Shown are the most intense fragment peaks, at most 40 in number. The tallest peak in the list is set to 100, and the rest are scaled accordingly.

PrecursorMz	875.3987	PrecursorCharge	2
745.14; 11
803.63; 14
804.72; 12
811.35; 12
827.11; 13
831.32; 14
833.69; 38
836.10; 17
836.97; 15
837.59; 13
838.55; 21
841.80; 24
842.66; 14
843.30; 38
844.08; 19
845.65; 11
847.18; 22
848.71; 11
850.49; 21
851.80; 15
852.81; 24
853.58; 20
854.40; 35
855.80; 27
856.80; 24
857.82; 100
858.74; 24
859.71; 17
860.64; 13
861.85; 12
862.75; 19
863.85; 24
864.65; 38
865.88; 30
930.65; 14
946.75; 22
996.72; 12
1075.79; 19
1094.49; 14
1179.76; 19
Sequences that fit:
1) AASSASSLELDNGEENR (prob. 0.60)
2) other (prob. 0.40)
Fragment assignments: y7 (833.69) | y8 (946.75) | y9 (1075.79)

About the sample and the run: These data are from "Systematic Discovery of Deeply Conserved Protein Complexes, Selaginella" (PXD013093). Sample source (organism): Selaginella moellendorffii. Sample conditions: run type: fraction series; material: green tissue; extract: native protein extract, size exclusion chromatography; fraction: SEC fraction 20. The proteins had been digested by trypsin. Mass spectrometer used: Orbitrap Fusion Lumos. The fragment scans are low resolution (about ±0.5 m/z).